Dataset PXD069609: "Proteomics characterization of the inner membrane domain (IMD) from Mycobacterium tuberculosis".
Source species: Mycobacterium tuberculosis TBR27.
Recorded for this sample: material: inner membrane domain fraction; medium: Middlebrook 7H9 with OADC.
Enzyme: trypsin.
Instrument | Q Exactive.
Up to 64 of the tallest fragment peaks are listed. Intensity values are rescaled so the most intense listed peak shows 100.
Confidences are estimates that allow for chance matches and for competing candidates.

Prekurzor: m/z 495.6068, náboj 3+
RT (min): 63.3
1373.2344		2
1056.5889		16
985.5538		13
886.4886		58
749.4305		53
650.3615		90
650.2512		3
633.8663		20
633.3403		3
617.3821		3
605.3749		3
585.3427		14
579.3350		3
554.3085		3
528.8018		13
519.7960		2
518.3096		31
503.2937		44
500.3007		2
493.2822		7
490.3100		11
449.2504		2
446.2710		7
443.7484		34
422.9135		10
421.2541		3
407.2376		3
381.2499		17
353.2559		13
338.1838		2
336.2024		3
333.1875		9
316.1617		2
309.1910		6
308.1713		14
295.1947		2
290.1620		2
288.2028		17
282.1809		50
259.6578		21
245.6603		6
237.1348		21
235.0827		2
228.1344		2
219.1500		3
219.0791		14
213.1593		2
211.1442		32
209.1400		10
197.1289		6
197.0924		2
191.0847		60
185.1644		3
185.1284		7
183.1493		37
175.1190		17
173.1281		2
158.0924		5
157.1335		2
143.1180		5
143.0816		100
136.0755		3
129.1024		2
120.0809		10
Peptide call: SMPLAVHVFGLGTR 0.99
Mods: none; Molecular formula: C67H109N19O17S; Calculated monoisotopic mass: 1483.7970 Da; Precursor error: +1.1 ppm; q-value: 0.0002; Protein match: Uncharacterized protein Rv2913c (Rv2913c, P9WJH9); Location: 296-309; Taxon: Mycobacterium tuberculosis; Neutral mass: 1483.799 Da
Labelled peaks:
1373.2344		2 "unknown"
1056.5889		16 "y10"
985.5538		13 "y9"
886.4886		58 "y8"
749.4305		53 "y7"
650.3615		90 "y6"
650.2512		3 "unknown"
633.8663		20 "y12++"
633.3403		3 "y6-NH3"
617.3821		3 "internal PLAVHV"
605.3749		3 "unknown"
585.3427		14 "y11++"
579.3350		3 "unknown"
554.3085		3 "unknown"
528.8018		13 "y10++"
519.7960		2 "y10-H2O++"
518.3096		31 "internal PLAVH"
503.2937		44 "y5"
500.3007		2 "unknown"
493.2822		7 "y9++"
490.3100		11 "unknown"
449.2504		2 "unknown"
446.2710		7 "y4"
443.7484		34 "y8++"
422.9135		10 "y12+++"
421.2541		3 "internal LAVH"
407.2376		3 "internal AVHV"
381.2499		17 "internal PLAV"
353.2559		13 "unknown"
338.1838		2 "unknown"
336.2024		3 "internal VHV"
333.1875		9 "y3"
316.1617		2 "y3-NH3"
309.1910		6 "unknown"
308.1713		14 "internal AVH"
295.1947		2 "unknown"
290.1620		2 "unknown"
288.2028		17 "unknown"
282.1809		50 "internal PLA"
259.6578		21 "unknown"
245.6603		6 "unknown"
237.1348		21 "internal VH"
235.0827		2 "unknown"
228.1344		2 "internal GLG"
219.1500		3 "unknown"
219.0791		14 "b2"
213.1593		2 "unknown"
211.1442		32 "internal PL"
209.1400		10 "internal VH-CO"
197.1289		6 "unknown"
197.0924		2 "unknown"
191.0847		60 "a2"
185.1644		3 "unknown"
185.1284		7 "internal LA"
183.1493		37 "internal PL-CO"
175.1190		17 "y1"
173.1281		2 "unknown"
158.0924		5 "y1-NH3"
157.1335		2 "internal LA-CO"
143.1180		5 "unknown"
143.0816		100 "unknown"
136.0755		3 "unknown"
129.1024		2 "unknown"
120.0809		10 "Imm-F"